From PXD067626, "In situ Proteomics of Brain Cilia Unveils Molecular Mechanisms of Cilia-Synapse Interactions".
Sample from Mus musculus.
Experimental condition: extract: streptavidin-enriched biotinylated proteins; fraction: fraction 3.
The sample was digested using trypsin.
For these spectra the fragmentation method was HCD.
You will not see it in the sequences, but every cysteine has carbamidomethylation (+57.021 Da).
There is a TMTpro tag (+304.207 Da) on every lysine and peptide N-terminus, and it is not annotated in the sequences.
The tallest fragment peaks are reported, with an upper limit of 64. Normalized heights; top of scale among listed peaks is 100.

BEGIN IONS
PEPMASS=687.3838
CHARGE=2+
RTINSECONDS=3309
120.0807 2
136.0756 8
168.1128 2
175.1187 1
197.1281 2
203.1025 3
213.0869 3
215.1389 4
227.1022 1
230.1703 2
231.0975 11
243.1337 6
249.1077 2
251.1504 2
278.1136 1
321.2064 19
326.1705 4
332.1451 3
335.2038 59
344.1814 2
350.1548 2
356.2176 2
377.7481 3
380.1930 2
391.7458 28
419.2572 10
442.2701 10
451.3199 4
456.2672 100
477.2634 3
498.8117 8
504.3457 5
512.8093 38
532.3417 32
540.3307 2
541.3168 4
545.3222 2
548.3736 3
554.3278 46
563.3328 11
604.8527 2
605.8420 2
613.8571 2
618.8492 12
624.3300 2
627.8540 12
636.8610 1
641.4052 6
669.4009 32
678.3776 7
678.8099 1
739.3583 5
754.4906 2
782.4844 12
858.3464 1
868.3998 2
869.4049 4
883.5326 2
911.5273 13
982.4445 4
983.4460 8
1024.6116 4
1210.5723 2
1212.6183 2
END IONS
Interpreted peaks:
- y_2 +ET, 249.1077
- y_3 +T, 350.1548
- b_1 +N, 419.2572
- b_2 +L, 532.3417
- b_3 +H, 669.4009
- b_4 +L, 782.4844
- b_4^2+, 391.7458
- b_5 +E, 911.5273
- b_5^2+, 456.2672
- b_6 +L, 1024.6116
- b_6^2+, 512.8093
- b_7^2+ +T, 563.3328
- b_8^2+ +E, 627.8540
- y_2-H2O, 231.0975
- y_3-H2O, 332.1451
- b_7-H2O^2+, 554.3278
- b_8-H2O^2+, 618.8492
- a_2, 504.3457
- a_3, 641.4052
- a_4, 754.4906
- a_5, 883.5326
- precursor-H2O^2+, 678.3776
- internal LT-H2O, 197.1281
- internal LT, 215.1389
- internal LE, 243.1337
- internal LH, 251.1504
- internal ELT-H2O, 326.1705
- internal ELT, 344.1814
- internal LEL, 356.2176
- internal HLE, 380.1930
Proposed sequence: NLHLELTET (0.99)
Mods: only the fixed ones
Monoisotopic mass: 1372.7523 Da
Error: +0.6 ppm
Intensity explained: 70%
Protein: Tuberin (Tsc2, Q61037)
Residues: 1017-1025
Species: Mus musculus